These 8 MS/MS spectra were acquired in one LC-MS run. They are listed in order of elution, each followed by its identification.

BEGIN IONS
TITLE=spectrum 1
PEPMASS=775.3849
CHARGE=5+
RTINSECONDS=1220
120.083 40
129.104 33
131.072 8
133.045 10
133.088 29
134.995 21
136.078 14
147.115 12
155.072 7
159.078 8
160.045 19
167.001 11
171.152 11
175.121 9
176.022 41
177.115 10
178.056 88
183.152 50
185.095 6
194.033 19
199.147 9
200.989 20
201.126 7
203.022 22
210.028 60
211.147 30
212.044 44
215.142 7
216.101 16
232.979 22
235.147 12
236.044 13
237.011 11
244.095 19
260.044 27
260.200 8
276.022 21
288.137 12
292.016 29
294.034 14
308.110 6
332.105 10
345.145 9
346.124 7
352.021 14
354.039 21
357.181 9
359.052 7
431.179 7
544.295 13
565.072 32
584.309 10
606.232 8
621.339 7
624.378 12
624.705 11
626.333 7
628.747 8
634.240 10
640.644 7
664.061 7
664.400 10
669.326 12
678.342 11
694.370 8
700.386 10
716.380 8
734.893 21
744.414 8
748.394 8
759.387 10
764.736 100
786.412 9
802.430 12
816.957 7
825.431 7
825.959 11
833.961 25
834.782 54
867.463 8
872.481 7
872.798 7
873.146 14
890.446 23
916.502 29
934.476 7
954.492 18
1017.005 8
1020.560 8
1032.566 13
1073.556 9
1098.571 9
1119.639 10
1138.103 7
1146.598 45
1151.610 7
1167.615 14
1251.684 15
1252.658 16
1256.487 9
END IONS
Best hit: GTFC[Carbamidomethyl]NAC[Carbamidomethyl]TTNELPLPSSIKPERVC[Carbamidomethyl]NPC[Carbamidomethyl]HEQLIK as its M+2 isotope, 90%
Chemical formula: C163H264N48O53S4
Assigned peaks: 120.083 imm F; 129.104 y1-H2O; 133.045 imm C(cam); 147.115 y1; 159.078 b2; 260.200 y2; 288.137 b3-H2O; 345.145 int TNE; 346.124 int C[Carbamidomethyl]NA; 357.181 int NEL; 634.240 b6-NH3; 764.736 y19+++; 802.430 y20+++; 834.782 y21+++; 872.481 y22+++; 890.446 y14++; 954.492 y15++; 1146.598 y19++; 1251.684 y21++; 1256.487 b11

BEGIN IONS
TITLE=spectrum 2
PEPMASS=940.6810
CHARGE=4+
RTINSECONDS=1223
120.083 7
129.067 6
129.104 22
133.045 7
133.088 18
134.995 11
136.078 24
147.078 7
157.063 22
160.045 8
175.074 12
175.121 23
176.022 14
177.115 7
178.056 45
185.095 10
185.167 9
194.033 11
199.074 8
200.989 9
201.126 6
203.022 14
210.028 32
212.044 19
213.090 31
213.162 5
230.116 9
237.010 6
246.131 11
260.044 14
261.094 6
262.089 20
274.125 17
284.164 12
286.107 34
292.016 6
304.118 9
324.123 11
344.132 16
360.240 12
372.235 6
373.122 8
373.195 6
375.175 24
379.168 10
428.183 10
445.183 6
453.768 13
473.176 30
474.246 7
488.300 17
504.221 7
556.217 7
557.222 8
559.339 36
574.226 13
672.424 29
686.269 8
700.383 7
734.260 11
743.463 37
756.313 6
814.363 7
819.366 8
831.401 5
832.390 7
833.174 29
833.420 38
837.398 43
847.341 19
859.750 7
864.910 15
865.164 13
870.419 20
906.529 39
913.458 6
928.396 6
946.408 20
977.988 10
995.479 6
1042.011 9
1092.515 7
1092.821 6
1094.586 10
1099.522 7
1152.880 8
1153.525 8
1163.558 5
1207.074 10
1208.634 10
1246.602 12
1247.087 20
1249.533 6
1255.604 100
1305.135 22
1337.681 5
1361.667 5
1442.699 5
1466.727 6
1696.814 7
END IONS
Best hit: SSEPDMETC[Carbamidomethyl]IVPSQDEEKTEEENGMYALAQGKR as its M+1 isotope, 90%
Chemical formula: C153H244N42O62S3
Assigned peaks: 133.045 imm C(cam); 136.078 imm Y; 147.078 a2; 157.063 b2-H2O; 175.074 b2; 175.121 y1; 284.164 int VPS; 286.107 b3-H2O; 304.118 b3; 344.132 int PDM; 360.240 y3; 372.235 y7++; 373.195 int C[Carbamidomethyl]IV; 375.175 int TC[Carbamidomethyl]I; 428.183 int PSQD; 453.768 y8++; 473.176 int EPDM; 474.246 int TC[Carbamidomethyl]IV; 488.300 y4; 504.221 int ETC[Carbamidomethyl]I; 559.339 y5; 574.226 int PDMET; 672.424 y6; 686.269 int PSQDEE; 734.260 int PDMETC[Carbamidomethyl]; 743.463 y7; 837.398 y22+++; 870.419 y23+++; 906.529 y8; 1042.011 y18++; 1094.586 y10; 1099.522 y19++; 1163.558 y20++; 1207.074 y21++; 1208.634 y11; 1247.087 y22-NH3++; 1249.533 b11; 1255.604 y22++; 1305.135 y23++; 1337.681 y12; 1361.667 y24++; 1466.727 y13; 1696.814 y15

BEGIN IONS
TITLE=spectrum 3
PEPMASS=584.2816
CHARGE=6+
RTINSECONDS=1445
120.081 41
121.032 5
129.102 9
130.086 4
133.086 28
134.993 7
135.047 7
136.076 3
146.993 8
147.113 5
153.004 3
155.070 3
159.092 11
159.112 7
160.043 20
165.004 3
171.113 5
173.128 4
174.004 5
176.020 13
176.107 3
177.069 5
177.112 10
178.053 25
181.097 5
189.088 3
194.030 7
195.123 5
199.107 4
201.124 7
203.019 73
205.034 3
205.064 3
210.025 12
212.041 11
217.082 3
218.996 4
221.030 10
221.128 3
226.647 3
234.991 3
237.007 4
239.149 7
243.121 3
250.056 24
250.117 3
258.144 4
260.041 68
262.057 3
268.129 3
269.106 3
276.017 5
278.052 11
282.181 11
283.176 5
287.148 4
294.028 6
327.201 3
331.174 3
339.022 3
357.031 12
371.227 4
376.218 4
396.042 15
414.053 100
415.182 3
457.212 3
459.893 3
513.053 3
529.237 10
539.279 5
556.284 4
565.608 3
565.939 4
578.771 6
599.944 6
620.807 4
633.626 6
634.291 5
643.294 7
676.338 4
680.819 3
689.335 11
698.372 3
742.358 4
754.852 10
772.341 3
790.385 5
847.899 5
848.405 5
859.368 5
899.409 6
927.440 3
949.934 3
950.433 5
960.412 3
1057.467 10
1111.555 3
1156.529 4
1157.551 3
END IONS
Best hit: LSVPTSEWQRGDVFTCSVMHEALHNHYTQK, 90%
Chemical formula: C153H230N44O47S2
Assigned peaks: 120.081 imm F; 129.102 y1-H2O; 130.086 y1-NH3; 136.076 imm Y; 147.113 y1; 159.092 imm W; 173.128 a2; 201.124 b2; 258.144 y2-NH3; 282.181 b3-H2O; 376.218 y3; 415.182 int PTSE; 457.212 int QRGD; 459.893 y11+++; 539.279 y4; 556.284 y9++; 565.608 y14+++; 565.939 y14+++ isotope; 599.944 y15+++; 620.807 y10++; 633.626 y16+++; 676.338 y5; 680.819 y11-NH3++; 689.335 y11++; 754.852 y12++; 790.385 y6; 847.899 y14++; 848.405 y14++ isotope; 899.409 y15++; 927.440 y7; 949.934 y16++; 950.433 y16++ isotope; 1111.555 y9

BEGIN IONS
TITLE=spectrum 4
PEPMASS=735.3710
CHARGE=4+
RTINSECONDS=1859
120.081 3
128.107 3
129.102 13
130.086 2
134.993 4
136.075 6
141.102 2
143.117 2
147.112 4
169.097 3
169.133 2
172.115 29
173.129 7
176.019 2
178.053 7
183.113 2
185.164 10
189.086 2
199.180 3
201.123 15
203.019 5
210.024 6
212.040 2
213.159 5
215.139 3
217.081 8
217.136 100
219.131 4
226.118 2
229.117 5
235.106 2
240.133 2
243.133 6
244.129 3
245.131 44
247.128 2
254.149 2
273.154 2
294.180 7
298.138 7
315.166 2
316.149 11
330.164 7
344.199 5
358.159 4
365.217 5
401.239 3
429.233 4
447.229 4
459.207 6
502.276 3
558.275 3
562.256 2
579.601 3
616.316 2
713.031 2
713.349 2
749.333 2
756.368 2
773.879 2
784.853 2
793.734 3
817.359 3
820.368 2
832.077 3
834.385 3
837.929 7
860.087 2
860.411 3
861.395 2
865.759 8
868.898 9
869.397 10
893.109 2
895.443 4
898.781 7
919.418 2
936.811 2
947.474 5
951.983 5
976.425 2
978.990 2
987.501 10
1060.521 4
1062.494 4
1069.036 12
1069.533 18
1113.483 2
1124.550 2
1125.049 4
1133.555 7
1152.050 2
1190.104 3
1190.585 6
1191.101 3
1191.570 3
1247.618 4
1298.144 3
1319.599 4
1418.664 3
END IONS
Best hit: MLVTDLEYALDKKVEQDLW[Dioxidation]NHAFK, 90%
Chemical formula: C133H204N32O41S
Assigned peaks: 120.081 imm F; 129.102 y1-H2O; 130.086 y1-NH3; 136.075 imm Y; 147.112 y1; 173.129 int VT-CO; 183.113 y3++; 185.164 int LV-CO; 189.086 int TD-CO; 201.123 int VT; 213.159 int LV; 215.139 int LE-CO; 217.081 int TD; 217.136 a2; 229.117 int DL; 235.106 int YA; 243.133 int LE; 244.129 int DK; 245.131 b2; 294.180 y2; 298.138 int VTD-H2O; 316.149 int VTD; 330.164 int TDL; 344.199 b3; 358.159 int DLE; 365.217 y3; 429.233 int LVTD; 459.207 int TDLE; 502.276 y4; 616.316 y5; 713.031 y17+++; 773.879 y12++; 793.734 y19+++; 817.359 y6-NH3; 832.077 y20+++; 834.385 y6; 837.929 y13++; 865.759 y21+++; 895.443 y14++; 898.781 y22+++; 947.474 y7; 951.983 y15++; 978.990 y16-NH3++; 987.501 y16++; 1060.521 y17-NH3++; 1062.494 y8; 1069.036 y17++; 1069.533 y17++ isotope; 1124.550 y18-H2O++; 1125.049 y18-NH3++; 1133.555 y18++; 1190.104 y19++; 1247.618 y20++; 1298.144 y21++; 1319.599 y10; 1418.664 y11

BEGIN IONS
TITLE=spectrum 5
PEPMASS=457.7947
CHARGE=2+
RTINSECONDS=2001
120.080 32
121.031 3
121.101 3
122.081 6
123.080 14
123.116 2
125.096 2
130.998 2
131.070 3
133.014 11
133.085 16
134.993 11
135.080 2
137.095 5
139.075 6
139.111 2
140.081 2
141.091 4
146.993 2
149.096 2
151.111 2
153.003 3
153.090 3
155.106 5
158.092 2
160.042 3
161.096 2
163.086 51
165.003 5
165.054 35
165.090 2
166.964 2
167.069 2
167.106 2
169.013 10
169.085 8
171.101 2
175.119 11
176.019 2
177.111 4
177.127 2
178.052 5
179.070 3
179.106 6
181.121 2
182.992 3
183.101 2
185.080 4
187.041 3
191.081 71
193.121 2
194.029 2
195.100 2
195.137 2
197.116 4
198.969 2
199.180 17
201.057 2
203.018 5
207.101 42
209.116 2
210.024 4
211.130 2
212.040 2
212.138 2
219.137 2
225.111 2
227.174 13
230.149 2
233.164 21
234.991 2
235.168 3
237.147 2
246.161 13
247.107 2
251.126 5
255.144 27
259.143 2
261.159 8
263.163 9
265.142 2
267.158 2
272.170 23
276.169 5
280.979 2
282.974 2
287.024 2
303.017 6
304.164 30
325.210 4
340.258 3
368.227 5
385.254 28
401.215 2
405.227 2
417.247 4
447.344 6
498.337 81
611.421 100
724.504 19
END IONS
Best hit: [Carbamyl]-FIIIIPR, 90%
Chemical formula: C45H75N11O9
Assigned peaks: 120.080 imm F; 158.092 y1-NH3; 163.086 a1; 175.119 y1; 191.081 b1; 199.180 int II-CO; 227.174 int II; 255.144 y2-NH3; 272.170 y2; 276.169 a2; 304.164 b2; 340.258 int III; 368.227 y3-NH3; 385.254 y3; 417.247 b3; 498.337 y4; 611.421 y5; 724.504 y6

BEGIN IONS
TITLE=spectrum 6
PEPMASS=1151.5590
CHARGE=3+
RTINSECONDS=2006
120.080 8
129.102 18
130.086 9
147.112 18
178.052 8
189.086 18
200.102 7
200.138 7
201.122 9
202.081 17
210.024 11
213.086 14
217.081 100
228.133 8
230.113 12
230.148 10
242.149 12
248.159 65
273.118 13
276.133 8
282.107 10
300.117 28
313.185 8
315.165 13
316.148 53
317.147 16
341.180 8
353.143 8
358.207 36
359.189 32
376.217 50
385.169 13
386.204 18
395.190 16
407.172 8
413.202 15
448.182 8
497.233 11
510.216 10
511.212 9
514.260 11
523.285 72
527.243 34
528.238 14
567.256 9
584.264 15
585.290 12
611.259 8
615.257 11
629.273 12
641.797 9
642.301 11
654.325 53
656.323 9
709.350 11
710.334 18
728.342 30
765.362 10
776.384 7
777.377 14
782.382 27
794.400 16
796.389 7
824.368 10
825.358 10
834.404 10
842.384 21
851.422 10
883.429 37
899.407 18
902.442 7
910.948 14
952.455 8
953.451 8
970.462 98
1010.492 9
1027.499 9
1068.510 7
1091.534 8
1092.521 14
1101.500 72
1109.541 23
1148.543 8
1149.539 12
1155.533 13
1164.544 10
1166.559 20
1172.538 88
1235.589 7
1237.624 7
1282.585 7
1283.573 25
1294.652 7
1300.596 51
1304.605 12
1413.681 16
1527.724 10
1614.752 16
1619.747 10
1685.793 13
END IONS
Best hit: SEVPDSLNGPLGP[Oxidation]SEASIASNLQAMSTQMFQTK as its M+1 isotope, 99%
Chemical formula: C145H235N39O54S2
Assigned peaks: 120.080 imm F; 129.102 y1-H2O; 130.086 y1-NH3; 147.112 y1; 189.086 a2; 200.102 int QA; 200.138 int LN-CO; 201.122 int SL; 202.081 int SN; 213.086 int PD; 217.081 b2; 228.133 int LN; 230.113 int TQ; 230.148 y2-H2O; 242.149 int LQ; 248.159 y2; 273.118 int ASN; 276.133 int FQ; 282.107 int PDS-H2O; 300.117 int PDS; 313.185 int LQA; 315.165 int SLN; 316.148 b3; 317.147 int STQ; 358.207 y3-H2O; 359.189 y3-NH3; 376.217 y3; 386.204 int IASN; 395.190 b4-H2O; 407.172 int QMF; 413.202 b4; 448.182 int MSTQ; 510.216 b5-H2O; 523.285 y4; 527.243 int PDSLN; 584.264 int PDSLNG; 615.257 b6; 641.797 y11-H2O++; 642.301 y11-H2O++ isotope; 654.325 y5; 710.334 b7-H2O; 728.342 b7; 765.362 y6-NH3; 782.382 y6; 824.368 b8-H2O; 825.358 b8-NH3; 842.384 b8; 883.429 y7; 899.407 b9; 952.455 y8-H2O; 953.451 y8-H2O isotope; 970.462 y8; 1091.534 b11-H2O; 1092.521 b11-NH3; 1101.500 y9; 1109.541 b11; 1148.543 b12-H2O; 1149.539 b12-NH3; 1166.559 b12; 1172.538 y10; 1282.585 y11-H2O; 1283.573 y11-NH3; 1300.596 y11; 1413.681 y12; 1527.724 y13; 1614.752 y14; 1685.793 y15

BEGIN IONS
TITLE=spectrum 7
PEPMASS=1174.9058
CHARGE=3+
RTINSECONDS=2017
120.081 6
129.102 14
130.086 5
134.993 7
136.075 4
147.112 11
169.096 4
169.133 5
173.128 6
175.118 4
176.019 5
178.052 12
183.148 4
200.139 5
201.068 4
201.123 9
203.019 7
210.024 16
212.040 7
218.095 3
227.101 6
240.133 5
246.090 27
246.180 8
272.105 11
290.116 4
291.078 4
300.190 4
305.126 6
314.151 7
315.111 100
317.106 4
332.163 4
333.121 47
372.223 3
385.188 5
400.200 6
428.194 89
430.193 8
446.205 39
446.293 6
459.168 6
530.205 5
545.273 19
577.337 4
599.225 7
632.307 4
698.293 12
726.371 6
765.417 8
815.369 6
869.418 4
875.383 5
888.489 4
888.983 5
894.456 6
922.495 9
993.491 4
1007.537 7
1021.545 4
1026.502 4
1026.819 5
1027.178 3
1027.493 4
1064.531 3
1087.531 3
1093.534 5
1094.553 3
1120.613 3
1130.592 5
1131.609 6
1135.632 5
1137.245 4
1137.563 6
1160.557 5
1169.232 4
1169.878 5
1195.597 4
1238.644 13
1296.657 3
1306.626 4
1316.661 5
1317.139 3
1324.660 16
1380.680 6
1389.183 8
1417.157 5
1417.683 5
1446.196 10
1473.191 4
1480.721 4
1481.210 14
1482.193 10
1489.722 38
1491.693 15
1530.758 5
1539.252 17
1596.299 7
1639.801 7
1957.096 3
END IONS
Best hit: [Carbamyl]-AMSLVSNEGDSEQNEIRNLQEKLESTMSLVK, 90%
Chemical formula: C144H244N42O56S2
Assigned peaks: 129.102 y1-H2O; 130.086 y1-NH3; 147.112 y1; 173.128 int SL-CO; 201.123 int SL; 218.095 a2; 246.090 b2; 246.180 y2; 300.190 int SLV; 305.126 a3; 314.151 int MSL-H2O; 315.111 b3-H2O; 332.163 int MSL; 333.121 b3; 428.194 b4-H2O; 430.193 int VSNE; 446.205 b4; 446.293 y4; 545.273 b5; 577.337 y5; 632.307 b6; 765.417 y7; 875.383 b8; 888.489 y15++; 894.456 y8; 1007.537 y9; 1130.592 y19++; 1135.632 y10; 1169.232 prec-NH3+++; 1238.644 y21++; 1306.626 b23-NH3++; 1324.660 y23++; 1380.680 y24-NH3++; 1389.183 y24++; 1446.196 y25++; 1480.721 y26-H2O++; 1481.210 y26-NH3++; 1489.722 y26++; 1530.758 y27-NH3++; 1539.252 y27++

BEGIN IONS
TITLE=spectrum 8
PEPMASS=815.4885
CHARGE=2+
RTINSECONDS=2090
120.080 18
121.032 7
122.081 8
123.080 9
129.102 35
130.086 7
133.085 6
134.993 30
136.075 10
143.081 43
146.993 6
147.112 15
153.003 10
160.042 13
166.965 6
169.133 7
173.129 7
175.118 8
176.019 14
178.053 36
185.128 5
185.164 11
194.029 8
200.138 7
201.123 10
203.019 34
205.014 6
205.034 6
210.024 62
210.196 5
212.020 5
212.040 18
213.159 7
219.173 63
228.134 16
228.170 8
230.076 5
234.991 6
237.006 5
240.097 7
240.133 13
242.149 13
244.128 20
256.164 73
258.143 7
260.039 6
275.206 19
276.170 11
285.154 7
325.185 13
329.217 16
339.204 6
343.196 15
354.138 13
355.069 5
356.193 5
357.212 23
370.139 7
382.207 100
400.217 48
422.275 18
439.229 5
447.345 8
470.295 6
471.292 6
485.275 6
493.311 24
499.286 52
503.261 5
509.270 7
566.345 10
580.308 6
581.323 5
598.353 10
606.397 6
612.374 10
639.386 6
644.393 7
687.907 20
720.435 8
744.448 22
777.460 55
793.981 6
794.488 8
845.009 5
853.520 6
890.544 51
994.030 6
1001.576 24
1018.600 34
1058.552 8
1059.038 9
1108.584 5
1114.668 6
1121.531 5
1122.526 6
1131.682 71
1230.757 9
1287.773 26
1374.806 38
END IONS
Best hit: [Carbamyl]-VISGVLQLGNIAFKK, 90%
Chemical formula: C75H128N20O20
Assigned peaks: 120.080 imm F; 129.102 y1-H2O; 130.086 y1-NH3; 143.081 b1; 147.112 y1; 173.129 int IS-CO; 185.128 int IA; 185.164 int VL-CO; 200.138 int NI-CO; 201.123 int IS; 213.159 int VL; 228.134 int NI; 228.170 a2; 240.133 int ISG-H2O; 242.149 int LQ; 244.128 int SGV; 256.164 b2; 258.143 int ISG; 275.206 y2; 276.170 int FK; 285.154 int LGN; 325.185 b3-H2O; 343.196 b3; 356.193 int GNIA; 357.212 int ISGV; 382.207 b4-H2O; 400.217 b4; 422.275 y3; 471.292 a5; 493.311 y4; 499.286 b5; 566.345 y10++; 606.397 y5; 612.374 b6; 644.393 y12++; 687.907 y13++; 720.435 y6; 744.448 y14++; 777.460 y7; 890.544 y8; 1001.576 y9-NH3; 1018.600 y9; 1131.682 y10; 1230.757 y11; 1287.773 y12; 1374.806 y13

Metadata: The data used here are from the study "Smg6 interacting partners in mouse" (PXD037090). The material is from Mus musculus. The sample was digested using trypsin. The instrument in this experiment was LTQ Orbitrap Elite; ions were fragmented by HCD.